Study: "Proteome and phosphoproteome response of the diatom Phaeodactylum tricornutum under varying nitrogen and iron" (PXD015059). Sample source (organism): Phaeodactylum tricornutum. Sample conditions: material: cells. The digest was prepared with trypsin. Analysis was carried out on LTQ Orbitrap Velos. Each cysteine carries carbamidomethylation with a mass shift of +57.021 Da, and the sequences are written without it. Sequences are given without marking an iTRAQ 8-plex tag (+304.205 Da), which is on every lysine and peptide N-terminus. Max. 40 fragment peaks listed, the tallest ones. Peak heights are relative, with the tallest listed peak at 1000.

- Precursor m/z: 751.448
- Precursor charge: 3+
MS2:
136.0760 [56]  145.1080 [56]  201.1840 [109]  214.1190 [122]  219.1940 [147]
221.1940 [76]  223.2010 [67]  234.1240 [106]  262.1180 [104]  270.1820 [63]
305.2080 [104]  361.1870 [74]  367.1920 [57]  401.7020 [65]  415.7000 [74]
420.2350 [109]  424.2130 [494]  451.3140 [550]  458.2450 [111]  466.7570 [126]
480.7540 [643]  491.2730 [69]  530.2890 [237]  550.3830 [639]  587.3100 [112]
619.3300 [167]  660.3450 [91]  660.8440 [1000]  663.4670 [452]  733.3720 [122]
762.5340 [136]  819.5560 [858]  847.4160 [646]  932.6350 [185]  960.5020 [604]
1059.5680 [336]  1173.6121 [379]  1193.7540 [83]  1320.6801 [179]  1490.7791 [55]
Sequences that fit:
- DAQNNIVNFIGVIVK - high
Molecular formula: C88[13C]14H170N26[15N]2O28 | Calculated mass: 2251.3150 Da | Intensity explained: 64% | Source protein: LOV domain-containing protein (PTTT1_LOCUS22853, A0A8J9TCP7) | Protein positions: 105-119 | Neutral mass: 2251.322 Da | Residues the ladder does not order: none
Explained peaks:
* 819.5560 = y(5)
* 847.4160 = b(5)
* 550.3830 = y(2)
* 960.5020 = b(6)
* 451.3140 = y(1)
* 663.4670 = y(3)
* 1173.6121 = b(8)
* 1059.5680 = b(7)
* 932.6350 = y(6)
* 1320.6801 = b(9)
* 619.3300 = b(3)
* 762.5340 = y(4)
* 733.3720 = b(4)
* 214.1190 = internal VN
* 420.2350 = b(1)
* 234.1240 = internal NF-CO
* 305.2080 = intact tag
* 262.1180 = internal NF
* 1193.7540 = y(8)
* 361.1870 = internal VNF
* 491.2730 = b(2)
* 270.1820 = internal IGV
* 1490.7791 = b(11)